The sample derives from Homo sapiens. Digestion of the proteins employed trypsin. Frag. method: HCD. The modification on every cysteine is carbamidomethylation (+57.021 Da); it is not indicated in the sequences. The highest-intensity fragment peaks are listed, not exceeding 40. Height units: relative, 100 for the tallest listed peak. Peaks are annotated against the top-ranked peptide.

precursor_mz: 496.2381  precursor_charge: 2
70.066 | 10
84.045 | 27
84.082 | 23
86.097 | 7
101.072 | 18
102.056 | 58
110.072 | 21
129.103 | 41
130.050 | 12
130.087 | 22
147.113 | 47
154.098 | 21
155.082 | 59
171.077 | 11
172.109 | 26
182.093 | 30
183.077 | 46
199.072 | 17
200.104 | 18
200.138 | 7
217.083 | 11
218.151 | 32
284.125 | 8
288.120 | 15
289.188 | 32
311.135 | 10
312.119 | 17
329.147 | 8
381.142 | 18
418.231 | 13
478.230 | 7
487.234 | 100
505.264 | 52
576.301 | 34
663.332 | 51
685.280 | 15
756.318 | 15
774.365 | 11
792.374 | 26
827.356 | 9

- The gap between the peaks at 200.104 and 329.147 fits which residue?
  The spacing comes out at 129.043. That corresponds to glutamate (E), residue mass 129.043.

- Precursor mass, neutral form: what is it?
  Computed: 990.462 Da. Method: (m/z − 1.00728) × 2.

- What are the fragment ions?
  {"y1 +K": 147.113, "y2 +A": 218.151, "y3 +A": 289.188, "y4 +E": 418.231, "y5 +S": 505.264, "y6 +A": 576.301, "y7 +S": 663.332, "y8 +E": 792.374, "b2 +QA": 200.104, "b3 +E": 329.147, "y1-H2O": 129.103, "y1-NH3": 130.087, "y2-H2O": 200.138, "y8-H2O": 774.365, "b2-H2O": 182.093, "b2-NH3": 183.077, "b3-H2O": 311.135, "b3-NH3": 312.119, "b7-H2O": 685.280, "b8-H2O": 756.318, "b9-H2O": 827.356, "a1": 101.072, "a2": 172.109, "precursor-H2O(2+)": 487.234, "internal-ES-H2O": 199.072, "internal-ES": 217.083, "internal-AES": 288.120, "immonium E-H2O": 84.045, "immonium K-NH3": 84.082, "immonium E": 102.056}

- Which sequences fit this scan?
  QAESASEAAK
Assignment confidence: very high, 99%

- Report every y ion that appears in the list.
  y1, y2, y3, y4, y5, y6, y7 and y8.